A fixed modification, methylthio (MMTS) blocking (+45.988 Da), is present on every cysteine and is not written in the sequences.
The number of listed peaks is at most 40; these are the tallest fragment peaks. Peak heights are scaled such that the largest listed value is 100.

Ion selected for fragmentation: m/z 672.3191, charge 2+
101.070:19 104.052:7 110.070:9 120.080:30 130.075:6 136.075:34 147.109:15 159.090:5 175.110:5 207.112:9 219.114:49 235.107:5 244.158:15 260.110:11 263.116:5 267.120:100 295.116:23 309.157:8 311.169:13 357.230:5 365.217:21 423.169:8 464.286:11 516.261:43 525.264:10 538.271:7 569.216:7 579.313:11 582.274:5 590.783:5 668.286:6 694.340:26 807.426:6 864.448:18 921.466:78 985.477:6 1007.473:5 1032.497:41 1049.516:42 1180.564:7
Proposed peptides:
1. YMQGGIDDVFAK	99%
Molecular formula: C60H90N14O19S
Monoisotopic mass: 1342.6227 Da
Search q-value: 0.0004
Order not fixed by the main ion series: F10-K12
Annotation: {"365.217": "y3 +FAK", "464.286": "y4 +V", "579.313": "y5 +D", "694.340": "y6 +D", "807.426": "y7 +I", "864.448": "y8 +G", "921.466": "y9 +G", "1049.516": "y10 +Q", "525.264": "y10++", "1180.564": "y11 +M", "590.783": "y11++", "423.169": "b3 +YMQ", "1032.497": "y10-NH3", "516.261": "y10-H2O++", "582.274": "y11-NH3++", "267.120": "a2", "219.114": "internal-FA", "101.070": "immonium Q", "104.052": "immonium M", "120.080": "immonium F", "136.075": "immonium Y"}

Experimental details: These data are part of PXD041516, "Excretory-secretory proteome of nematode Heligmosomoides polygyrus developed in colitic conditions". This sample is of Heligmosomoides polygyrus bakeri origin. The sample: material: excretory-secretory products; time: L4 stage (6 days post infection). The protease here was trypsin. The measurements were made on LTQ Orbitrap Elite.